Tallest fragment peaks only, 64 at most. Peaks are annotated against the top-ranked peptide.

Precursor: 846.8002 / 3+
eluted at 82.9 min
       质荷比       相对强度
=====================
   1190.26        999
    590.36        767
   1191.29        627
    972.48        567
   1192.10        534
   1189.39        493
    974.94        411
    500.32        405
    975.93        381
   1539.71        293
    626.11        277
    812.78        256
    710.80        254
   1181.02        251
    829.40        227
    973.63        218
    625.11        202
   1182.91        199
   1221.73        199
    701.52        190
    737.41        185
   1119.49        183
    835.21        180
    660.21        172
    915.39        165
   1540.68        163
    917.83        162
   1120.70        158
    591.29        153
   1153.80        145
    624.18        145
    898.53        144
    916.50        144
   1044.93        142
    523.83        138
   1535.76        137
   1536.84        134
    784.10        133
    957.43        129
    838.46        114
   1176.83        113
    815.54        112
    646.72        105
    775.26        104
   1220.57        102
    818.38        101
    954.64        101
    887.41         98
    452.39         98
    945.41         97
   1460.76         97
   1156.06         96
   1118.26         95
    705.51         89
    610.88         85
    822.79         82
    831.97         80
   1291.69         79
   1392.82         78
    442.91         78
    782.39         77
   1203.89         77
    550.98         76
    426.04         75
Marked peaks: b2++ 442.91, b3++ 500.32, y5 590.36, y5 M+1 591.29, y11++ 610.88, y12++ 646.72, b8++ 784.10, y7 818.38, y8 915.39, y9 972.48, y9 M+1 973.63, b12++ 974.94, y10 1119.49, b16++ 1182.91, y11 1220.57, y12 1291.69, y13 1392.82, y14 1539.71, y14 M+1 1540.68
Rank 1: [TMTpro]-FK[TMTpro]DFTATFGPLDSLNTR (99%)
Modified residues: a TMTpro tag on the N-terminus and a TMTpro tag on K2 | Formula: C104[13C]14H182N24[15N]4O33 | Bond coverage: 11 of 16 | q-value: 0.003 | From protein: Pyruvate carboxylase, mitochondrial (PC, P11498) | Order not fixed by the main ion series: F1-K2, L11-D12, S13-T16

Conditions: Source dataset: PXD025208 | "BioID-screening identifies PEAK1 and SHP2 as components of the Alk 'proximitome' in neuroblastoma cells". The sample was obtained from Homo sapiens. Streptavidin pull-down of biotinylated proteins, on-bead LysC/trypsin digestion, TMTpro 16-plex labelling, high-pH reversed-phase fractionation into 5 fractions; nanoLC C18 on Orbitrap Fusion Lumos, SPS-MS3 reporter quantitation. Sample details: strain: neuroblastoma cell line expressing inducible ALK-BirA*; material: cells; extract: streptavidin pull-down of biotinylated proteins. enzyme=trypsin. Instrument and fragmentation method: Orbitrap Fusion Lumos, CID. Expect fragment mass errors of up to 0.5 m/z.